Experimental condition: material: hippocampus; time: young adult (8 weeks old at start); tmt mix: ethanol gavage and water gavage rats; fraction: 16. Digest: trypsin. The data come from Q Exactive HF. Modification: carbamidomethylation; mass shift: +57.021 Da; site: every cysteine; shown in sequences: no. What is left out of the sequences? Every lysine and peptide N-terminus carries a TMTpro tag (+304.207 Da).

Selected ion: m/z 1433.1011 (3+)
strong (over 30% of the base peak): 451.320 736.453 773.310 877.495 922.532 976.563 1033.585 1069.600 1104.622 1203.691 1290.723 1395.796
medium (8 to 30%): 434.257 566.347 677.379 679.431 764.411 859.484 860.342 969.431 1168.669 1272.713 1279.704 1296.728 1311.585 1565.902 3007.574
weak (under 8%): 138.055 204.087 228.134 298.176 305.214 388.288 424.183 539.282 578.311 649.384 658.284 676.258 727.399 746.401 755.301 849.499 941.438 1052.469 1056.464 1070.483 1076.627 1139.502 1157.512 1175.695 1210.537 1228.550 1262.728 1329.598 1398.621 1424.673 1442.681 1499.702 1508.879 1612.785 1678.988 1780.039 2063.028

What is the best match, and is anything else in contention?
  EGSVSIVGAVSPPGGDFSDPVTSATLGIVQVFWGLDK, secure

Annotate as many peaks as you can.
b11 at 1290.72, b10 at 1203.69, y6 at 1069.60, y4 at 736.45, b7 at 976.56, b9 at 1104.62, y5 at 922.53, b6 at 877.50, y9 at 1395.80, b8 at 1033.59, y1 at 451.32, b5 at 764.41, y2 at 566.35, y8 at 1296.73, y7 at 1168.67, y11 at 1565.90, b6-H2O at 859.48, b4 at 677.38, b11-H2O at 1272.71, y26 at 3007.57, y3 at 679.43, y8-NH3 at 1279.70, b1 at 434.26, b3 at 578.31, b5-H2O at 746.40, a6 at 849.50, y13 at 1780.04, y12 at 1678.99, a9 at 1076.63, y10 at 1508.88, internal-PPGGD at 424.18, a11 at 1262.73, internal-VQ at 228.13, a10 at 1175.70, b19 at 2063.03, a4 at 649.38, intact tag at 305.21, internal-PVT at 298.18

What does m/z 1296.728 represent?
m/z 1296.728 is labelled y8, which refers to the last 8 residues (QVFWGLDK), charge 1+.